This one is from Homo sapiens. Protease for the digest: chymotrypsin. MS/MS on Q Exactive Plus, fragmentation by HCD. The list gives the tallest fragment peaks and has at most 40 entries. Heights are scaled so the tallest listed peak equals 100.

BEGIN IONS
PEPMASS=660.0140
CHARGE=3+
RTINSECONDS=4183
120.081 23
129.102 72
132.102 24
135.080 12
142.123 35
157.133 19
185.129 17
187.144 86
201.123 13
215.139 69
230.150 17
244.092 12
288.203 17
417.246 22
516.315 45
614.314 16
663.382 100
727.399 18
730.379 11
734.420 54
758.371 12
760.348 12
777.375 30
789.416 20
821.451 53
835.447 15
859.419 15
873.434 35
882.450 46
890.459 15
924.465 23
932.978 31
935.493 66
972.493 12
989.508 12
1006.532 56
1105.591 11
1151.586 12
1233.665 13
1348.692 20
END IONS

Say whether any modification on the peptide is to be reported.
No, there is none to report.

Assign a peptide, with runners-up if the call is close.
ITGETKDQVANSAFVERL
Confidence: 0.99

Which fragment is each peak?
mz,ion
120.081,F immonium
132.102,y1
187.144,a2
215.139,b2
230.150,TK internal
244.092,DQ internal
288.203,y2
417.246,y3
516.315,y4
663.382,y5
730.379,y13-NH3^2+
734.420,y6
789.416,y14^2+
821.451,y7
873.434,b8
882.450,y16^2+
924.465,y17-NH3^2+
932.978,y17^2+
935.493,y8
972.493,b9
989.508,y9-NH3
1006.532,y9
1105.591,y10
1233.665,y11
1348.692,y12